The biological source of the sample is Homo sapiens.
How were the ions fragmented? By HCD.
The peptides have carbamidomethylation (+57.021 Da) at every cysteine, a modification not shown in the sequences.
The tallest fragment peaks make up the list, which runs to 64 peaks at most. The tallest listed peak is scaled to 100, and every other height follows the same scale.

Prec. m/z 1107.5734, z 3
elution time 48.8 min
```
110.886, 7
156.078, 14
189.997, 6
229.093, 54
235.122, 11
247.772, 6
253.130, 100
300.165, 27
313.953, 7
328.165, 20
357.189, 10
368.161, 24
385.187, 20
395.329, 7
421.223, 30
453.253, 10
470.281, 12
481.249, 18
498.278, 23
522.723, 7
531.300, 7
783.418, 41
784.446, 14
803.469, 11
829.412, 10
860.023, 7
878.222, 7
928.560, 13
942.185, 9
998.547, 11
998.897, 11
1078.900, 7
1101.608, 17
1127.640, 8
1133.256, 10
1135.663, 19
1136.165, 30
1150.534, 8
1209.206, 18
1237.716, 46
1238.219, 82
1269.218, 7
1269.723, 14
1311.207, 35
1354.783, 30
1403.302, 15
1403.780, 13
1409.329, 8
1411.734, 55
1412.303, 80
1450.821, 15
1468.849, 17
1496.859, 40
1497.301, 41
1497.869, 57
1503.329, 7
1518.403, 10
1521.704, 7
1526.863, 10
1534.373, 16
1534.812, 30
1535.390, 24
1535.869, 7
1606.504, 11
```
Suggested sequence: GGNVGINSFGFGGSNVHIILRPNTQPPPAPAPH with an M+1 precursor - probable
Mods: none; Molecular formula: C149H227N45O42; Protein match: Fatty acid synthase (FASN, P49327); Location: 385-417; Organism: Homo sapiens; Measured neutral mass: 3319.698 Da (M+1 peak)
Marked peaks: {"y1": 156.078, "y2": 253.130, "y4": 421.223, "y8": 783.418, "y25++": 1311.207, "y27++": 1411.734, "b3": 229.093, "b4": 328.165, "b5": 385.187, "b6": 498.278, "y2-H2O": 235.122, "b5-NH3": 368.161, "b6-NH3": 481.249, "a5": 357.189}